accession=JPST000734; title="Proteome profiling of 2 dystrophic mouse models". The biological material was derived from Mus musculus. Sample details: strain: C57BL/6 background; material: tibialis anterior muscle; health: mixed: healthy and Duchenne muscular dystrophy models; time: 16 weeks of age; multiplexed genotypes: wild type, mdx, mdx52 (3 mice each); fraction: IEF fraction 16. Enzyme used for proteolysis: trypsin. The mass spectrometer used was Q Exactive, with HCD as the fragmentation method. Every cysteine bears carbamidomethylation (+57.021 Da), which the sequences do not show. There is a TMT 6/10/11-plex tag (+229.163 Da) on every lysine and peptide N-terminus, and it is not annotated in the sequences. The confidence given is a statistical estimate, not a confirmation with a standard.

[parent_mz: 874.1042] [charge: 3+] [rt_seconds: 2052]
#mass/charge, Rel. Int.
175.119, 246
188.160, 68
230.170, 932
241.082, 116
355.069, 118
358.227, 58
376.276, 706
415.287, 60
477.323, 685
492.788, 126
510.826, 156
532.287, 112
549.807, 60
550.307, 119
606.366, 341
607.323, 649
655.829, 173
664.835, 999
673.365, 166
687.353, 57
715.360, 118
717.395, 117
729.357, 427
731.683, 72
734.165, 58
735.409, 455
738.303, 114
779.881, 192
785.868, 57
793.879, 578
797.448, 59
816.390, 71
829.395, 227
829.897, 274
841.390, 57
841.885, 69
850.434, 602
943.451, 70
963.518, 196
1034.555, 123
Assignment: ARPETVTNDDEEALDEETK
Conf.: 99%
Could also be: none
Modified residues: only the fixed ones
Formula: C103[13C]8H180N26[15N]2O44
Monoisotopic mass: 2619.2917 Da
Precursor mass error: -0.4 ppm
Backbone bonds with an ion: 12 of 18
Protein: RNA-binding protein 25 (Rbm25, B2RY56)
Protein positions: 182-200
Species: Mus musculus
Cleavage: one end was not made by the enzyme
Matched peaks: [(376.276, "y1"), (477.323, "y2"), (606.366, "y3"), (735.409, "y4"), (850.434, "y5"), (963.518, "y6"), (1034.555, "y7"), (492.788, "b7(2+)"), (549.807, "b8(2+)"), (607.323, "b9(2+)"), (664.835, "b10(2+)"), (729.357, "b11(2+)"), (793.879, "b12(2+)"), (829.395, "b13(2+)"), (943.451, "b15(2+)"), (717.395, "y4-H2O"), (655.829, "b10-H2O(2+)"), (230.170, "whole tag"), (829.897, "b13(2+) 13C")]